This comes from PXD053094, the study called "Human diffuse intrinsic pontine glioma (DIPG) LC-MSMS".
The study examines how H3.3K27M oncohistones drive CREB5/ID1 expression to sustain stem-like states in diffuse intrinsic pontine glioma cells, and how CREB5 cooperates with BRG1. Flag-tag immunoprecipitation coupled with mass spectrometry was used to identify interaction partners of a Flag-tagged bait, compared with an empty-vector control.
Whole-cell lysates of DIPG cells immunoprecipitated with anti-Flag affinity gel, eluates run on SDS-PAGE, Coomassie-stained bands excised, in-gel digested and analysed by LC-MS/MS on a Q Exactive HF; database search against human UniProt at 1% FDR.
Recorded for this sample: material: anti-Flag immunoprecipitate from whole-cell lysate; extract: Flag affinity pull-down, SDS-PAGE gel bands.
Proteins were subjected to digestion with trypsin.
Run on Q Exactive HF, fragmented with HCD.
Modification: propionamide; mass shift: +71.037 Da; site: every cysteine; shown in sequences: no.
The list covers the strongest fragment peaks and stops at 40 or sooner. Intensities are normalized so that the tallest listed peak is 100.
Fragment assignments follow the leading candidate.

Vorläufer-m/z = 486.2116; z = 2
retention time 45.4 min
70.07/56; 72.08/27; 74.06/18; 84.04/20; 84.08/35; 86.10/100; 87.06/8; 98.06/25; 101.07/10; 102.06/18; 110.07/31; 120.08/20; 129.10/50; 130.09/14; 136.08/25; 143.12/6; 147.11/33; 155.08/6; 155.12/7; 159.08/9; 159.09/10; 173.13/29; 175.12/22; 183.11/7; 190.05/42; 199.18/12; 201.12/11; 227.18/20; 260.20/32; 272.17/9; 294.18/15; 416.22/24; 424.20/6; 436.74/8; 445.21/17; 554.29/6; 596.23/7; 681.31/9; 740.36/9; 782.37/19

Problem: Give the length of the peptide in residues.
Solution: It contains 8 residues.

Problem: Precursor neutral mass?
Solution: It is 970.409 Da, since (m/z − 1.00728) × 2 gives that value.

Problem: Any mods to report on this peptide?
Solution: Yes, modified as follows: acetylation on the N-terminus and oxidation on M1.

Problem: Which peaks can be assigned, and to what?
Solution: 147.11 -> y1; 294.18 -> y2; 681.31 -> y6; 782.37 -> y7; 190.05 -> b1; 129.10 -> y1-H2O; 130.09 -> y1-NH3; 74.06 -> T immonium; 84.04 -> E-H2O immonium; 84.08 -> K-NH3 immonium; 87.06 -> N immonium; 102.06 -> E immonium; 120.08 -> F immonium

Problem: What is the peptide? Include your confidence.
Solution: [Acetyl]-M[Oxidation]TGSNEFK
Assignment confidence: 99%
Alternative assignments: none in contention

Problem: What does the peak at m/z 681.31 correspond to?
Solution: That peak, m/z 681.31, is y6: the last 6 residues (GSNEFK), charge 1+.

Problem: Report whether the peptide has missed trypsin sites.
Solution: Missed sites: 0.

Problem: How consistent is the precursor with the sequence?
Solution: A theoretical m/z of 486.2106 puts the error at +2.1 ppm.

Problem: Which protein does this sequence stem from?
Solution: Mitotic checkpoint protein BUB3 (BUB3, O43684), residues 1 to 8.